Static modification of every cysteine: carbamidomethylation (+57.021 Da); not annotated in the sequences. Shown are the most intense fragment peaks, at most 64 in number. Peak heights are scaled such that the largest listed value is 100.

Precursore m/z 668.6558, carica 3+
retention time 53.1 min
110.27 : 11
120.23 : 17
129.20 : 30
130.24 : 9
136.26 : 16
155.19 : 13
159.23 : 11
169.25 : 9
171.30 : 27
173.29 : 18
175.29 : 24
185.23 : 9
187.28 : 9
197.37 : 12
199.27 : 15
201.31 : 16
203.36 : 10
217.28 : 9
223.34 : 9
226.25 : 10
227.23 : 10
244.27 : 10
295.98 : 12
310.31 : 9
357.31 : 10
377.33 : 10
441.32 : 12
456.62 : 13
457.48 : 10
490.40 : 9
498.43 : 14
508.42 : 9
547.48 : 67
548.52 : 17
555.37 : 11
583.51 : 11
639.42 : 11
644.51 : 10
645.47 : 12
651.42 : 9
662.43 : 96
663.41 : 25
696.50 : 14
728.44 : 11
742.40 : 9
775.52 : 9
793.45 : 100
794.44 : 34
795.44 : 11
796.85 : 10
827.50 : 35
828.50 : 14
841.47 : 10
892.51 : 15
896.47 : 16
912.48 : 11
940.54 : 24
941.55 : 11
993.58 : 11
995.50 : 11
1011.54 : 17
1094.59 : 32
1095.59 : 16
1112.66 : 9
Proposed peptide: VVGDHMGMLATVMN[+0.9840]GLAMR
ID confidence: 90%
Formula: C83H142N24O25S4 | Calculated monoisotopic mass: 2002.9461 Da | Error: -0.3 ppm | Share of listed intensity explained: 59% | Species: Escherichia coli | Measured neutral mass: 2002.946 Da | Stretches of unproven order: G3-H5, A17-M18
Annotated peaks: H immonium 110.27, a(2) 171.30, y(1) 175.29, b(2) 199.27, y(3) 377.33, y(4) 490.40, b(5) 508.42, y(5) 547.48, y(5)+i 548.52, b(6) 639.42, y(6) 662.43, y(6)+i 663.41, b(7) 696.50, y(7) 793.45, y(7)+i 794.44, b(8) 827.50, b(8)+i 828.50, y(8) 892.51, b(9) 940.54, b(9)+i 941.55, y(9) 993.58, b(10) 1011.54, b(11)-H2O 1094.59, b(11)-H2O+i 1095.59, b(11) 1112.66

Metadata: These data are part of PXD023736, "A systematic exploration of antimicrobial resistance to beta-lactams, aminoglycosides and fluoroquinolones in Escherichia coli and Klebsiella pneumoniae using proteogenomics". The sample was prepared from Escherichia coli. Proteins were cut into peptides with trypsin. MS instrument: Orbitrap Fusion Lumos | fragmentation: HCD. Fragment masses are of low resolution, good to about 0.5 m/z.